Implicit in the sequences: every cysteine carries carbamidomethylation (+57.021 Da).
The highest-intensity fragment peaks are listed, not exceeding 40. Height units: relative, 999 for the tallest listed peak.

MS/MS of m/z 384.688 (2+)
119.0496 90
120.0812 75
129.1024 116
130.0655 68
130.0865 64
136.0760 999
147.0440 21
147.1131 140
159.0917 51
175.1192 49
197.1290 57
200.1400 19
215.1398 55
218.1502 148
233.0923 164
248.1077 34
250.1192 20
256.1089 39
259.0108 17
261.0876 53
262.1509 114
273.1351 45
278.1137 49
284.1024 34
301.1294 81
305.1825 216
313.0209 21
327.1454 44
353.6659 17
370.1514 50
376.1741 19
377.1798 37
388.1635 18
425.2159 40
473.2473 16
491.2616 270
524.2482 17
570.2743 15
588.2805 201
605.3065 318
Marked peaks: 147.1131 = y1, 218.1502 = y2, 305.1825 = y3, 491.2616 = y4, 605.3065 = y5, 278.1137 = b2, 129.1024 = y1-H2O, 130.0865 = y1-NH3, 200.1400 = y2-H2O, 473.2473 = y4-H2O, 588.2805 = y5-NH3, 261.0876 = b2-NH3, 250.1192 = a2, 376.1741 = precursor-NH3 2+, 273.1351 = NW-CO internal, 301.1294 = NW internal, 370.1514 = NWS-H2O internal, 388.1635 = NWS internal, 136.0760 = Imm-Y, 159.0917 = Imm-W
Rank 1: YNWSAK
Estimated probability: 0.99
Alternatives: none
Calculated monoisotopic mass: 767.3602 Da
Residues the ladder does not order: none

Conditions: The sample comes from Homo sapiens. Enzymatic digestion was performed using trypsin. Fragmentation was done with HCD.